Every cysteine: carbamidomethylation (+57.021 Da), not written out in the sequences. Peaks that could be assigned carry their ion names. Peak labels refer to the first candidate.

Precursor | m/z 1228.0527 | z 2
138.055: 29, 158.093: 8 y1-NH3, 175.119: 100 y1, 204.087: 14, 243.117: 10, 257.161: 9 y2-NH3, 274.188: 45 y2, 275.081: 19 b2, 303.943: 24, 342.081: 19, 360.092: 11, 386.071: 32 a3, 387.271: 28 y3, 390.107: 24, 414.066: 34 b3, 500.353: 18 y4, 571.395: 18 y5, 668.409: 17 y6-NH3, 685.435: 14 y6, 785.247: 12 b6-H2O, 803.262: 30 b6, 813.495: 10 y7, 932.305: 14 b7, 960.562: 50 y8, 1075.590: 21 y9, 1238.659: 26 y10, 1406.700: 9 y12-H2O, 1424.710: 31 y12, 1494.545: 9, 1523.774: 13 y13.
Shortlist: {"NCDLFEEVGEYDFQNALIVR and an aluminium ion in place of three protons (+23.958 Da), position not fixed by the fragments": "90%"}
Taxon: Equus caballus | Observed mass: 2454.091 Da

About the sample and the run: The sample was prepared from Equus caballus. For digestion, trypsin was used. The experiment used Q Exactive as its mass spectrometer.